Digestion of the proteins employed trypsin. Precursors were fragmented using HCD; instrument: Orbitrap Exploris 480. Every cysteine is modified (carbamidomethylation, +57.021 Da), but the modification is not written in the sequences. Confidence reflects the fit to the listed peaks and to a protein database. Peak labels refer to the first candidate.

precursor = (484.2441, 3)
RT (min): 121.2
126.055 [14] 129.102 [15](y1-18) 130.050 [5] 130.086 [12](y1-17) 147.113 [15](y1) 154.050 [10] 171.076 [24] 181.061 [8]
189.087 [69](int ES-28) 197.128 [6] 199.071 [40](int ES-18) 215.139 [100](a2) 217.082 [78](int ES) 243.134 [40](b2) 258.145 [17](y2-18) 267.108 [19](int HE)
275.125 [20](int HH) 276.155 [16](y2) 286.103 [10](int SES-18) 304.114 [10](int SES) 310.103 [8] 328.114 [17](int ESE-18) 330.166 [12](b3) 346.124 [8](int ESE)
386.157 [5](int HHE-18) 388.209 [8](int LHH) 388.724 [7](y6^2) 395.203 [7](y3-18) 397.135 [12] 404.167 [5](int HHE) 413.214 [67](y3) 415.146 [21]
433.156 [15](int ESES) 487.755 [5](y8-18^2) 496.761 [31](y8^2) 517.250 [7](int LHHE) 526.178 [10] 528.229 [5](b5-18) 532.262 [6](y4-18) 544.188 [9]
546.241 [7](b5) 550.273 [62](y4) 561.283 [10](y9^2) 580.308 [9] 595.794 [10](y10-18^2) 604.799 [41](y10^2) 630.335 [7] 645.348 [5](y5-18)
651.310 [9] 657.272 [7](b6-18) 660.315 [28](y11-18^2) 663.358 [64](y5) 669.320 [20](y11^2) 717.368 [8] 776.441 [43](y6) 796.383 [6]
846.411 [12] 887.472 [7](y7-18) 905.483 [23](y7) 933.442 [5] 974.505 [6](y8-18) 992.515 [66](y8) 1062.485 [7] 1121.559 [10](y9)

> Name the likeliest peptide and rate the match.
1. IESESEILHHEK, secure, 99%

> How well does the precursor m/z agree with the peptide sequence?
Taking 484.2439 as the calculated m/z, the error equals +0.3 ppm.